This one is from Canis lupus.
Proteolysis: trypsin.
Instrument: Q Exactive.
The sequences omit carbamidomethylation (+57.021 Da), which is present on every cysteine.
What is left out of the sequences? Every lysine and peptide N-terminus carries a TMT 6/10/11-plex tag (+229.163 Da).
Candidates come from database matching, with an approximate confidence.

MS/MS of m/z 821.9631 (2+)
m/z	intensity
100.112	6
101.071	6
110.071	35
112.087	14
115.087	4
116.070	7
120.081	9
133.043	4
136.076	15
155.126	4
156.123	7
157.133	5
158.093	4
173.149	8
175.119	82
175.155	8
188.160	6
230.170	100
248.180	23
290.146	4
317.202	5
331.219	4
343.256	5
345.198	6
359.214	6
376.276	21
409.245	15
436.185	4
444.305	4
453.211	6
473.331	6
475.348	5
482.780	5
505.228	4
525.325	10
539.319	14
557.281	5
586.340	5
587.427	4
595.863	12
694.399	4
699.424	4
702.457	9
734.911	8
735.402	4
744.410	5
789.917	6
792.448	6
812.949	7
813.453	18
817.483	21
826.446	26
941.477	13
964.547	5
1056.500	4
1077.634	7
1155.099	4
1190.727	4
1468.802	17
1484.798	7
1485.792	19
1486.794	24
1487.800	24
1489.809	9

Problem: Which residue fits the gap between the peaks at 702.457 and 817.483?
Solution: Taking the difference yields 115.026, in agreement with aspartate (D), residue mass 115.027.

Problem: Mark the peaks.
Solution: 175.119 y1 | 290.146 y2 | 453.211 y3 | 826.446 y6 | 941.477 y7 | 1056.500 y8 | 587.427 b1 | 702.457 b2 | 817.483 b3 | 964.547 b4 | 482.780 b4^2 | 1077.634 b5 | 539.319 b5^2 | 1190.727 b6 | 595.863 b6^2 | 1468.802 b8 | 734.911 b8^2 | 158.093 y1-17 | 436.185 y3-17 | 812.949 prec-18^2 | 813.453 prec-17^2 | 112.087 imm. R-17 | 120.081 imm. F | 136.076 imm. Y | 230.170 tag ion

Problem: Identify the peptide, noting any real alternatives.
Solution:
- KDDFLIYDR (prob. 0.99)

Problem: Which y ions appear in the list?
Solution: y1, y2, y3, y6, y7 and y8.

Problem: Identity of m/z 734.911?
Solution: m/z 734.911: b8^2, the first 8 residues (KDDFLIYD), charge 2+.

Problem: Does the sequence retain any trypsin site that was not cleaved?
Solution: 1, after K1.

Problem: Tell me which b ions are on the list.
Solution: b1, b2, b3, b4, b5, b6 and b8.